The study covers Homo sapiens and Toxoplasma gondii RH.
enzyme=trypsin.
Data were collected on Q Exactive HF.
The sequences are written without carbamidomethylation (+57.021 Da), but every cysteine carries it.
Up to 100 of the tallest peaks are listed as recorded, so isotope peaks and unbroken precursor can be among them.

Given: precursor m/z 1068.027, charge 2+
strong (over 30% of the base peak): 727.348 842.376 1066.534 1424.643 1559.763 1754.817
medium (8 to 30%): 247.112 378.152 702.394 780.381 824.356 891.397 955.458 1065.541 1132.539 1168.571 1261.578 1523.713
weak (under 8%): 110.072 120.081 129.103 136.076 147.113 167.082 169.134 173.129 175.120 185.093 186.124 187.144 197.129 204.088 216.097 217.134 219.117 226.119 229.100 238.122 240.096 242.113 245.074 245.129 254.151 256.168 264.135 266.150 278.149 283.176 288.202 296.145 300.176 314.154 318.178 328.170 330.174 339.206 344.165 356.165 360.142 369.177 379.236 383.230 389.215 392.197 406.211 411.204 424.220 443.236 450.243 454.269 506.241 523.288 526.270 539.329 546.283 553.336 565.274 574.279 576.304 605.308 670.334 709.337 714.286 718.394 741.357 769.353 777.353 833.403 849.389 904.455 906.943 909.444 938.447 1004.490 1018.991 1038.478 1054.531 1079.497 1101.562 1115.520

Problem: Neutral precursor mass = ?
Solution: 2134.039 Da, where the mass equals 2 times (m/z − 1.00728).

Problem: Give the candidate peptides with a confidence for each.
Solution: SAPSVVAVYEQLNPDDAFGR
Confidence in the match: very strong, 99%

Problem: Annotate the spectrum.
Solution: immonium F = 120.08, immonium Y = 136.08, y1 = 175.12, b3-H2O = 238.12, b5-H2O = 424.22, y4 = 450.24, b6-H2O = 523.29, y5 = 565.27, y7 = 777.35, y8 = 891.40, y9 = 1004.49, y10-NH3 = 1115.52, y10 = 1132.54, y11 = 1261.58, y12 = 1424.64, y13 = 1523.71